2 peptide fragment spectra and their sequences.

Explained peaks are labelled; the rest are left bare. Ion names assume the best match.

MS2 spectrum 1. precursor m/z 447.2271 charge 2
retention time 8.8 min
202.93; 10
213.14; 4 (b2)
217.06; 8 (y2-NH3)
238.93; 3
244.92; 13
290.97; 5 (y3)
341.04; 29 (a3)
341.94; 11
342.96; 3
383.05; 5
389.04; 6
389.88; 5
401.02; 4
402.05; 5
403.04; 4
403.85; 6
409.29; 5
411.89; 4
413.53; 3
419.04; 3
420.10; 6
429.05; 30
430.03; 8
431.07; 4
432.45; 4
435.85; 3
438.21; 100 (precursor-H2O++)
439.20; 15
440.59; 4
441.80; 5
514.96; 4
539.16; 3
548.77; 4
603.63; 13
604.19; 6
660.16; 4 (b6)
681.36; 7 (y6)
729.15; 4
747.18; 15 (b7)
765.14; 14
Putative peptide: PDRFSGSK
Reliability: 90%
Calculated monoisotopic mass: 892.4403 Da

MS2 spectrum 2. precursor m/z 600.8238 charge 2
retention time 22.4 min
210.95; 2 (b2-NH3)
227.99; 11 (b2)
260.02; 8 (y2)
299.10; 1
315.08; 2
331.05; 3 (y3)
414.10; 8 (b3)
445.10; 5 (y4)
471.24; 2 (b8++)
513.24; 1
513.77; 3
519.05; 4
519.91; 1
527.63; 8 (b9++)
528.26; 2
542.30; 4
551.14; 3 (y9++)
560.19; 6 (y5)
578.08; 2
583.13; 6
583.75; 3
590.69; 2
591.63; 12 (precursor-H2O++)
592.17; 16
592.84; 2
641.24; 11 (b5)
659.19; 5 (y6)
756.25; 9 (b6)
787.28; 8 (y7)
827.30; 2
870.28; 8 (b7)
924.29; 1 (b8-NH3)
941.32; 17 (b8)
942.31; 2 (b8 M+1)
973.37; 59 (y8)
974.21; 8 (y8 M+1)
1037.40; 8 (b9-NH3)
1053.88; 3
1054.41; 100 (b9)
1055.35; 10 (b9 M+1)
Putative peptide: VQWKVDNALQ
Reliability: 99%
Calculated monoisotopic mass: 1199.6299 Da

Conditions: The biological source of the sample is Homo sapiens. The study asks which serum proteins travel with IgA1 in circulating immune complexes in IgA nephropathy. Serum IgA1 from patients and healthy controls was purified and separated by size exclusion chromatography into three molecular forms: immune complexes, polymeric IgA1 and monomeric IgA1. Each form was proteolytically digested and its proteome profiled by LC-MS. The protease used was trypsin. Spectra from LTQ Orbitrap Velos. Fragment tolerance: 0.5 m/z.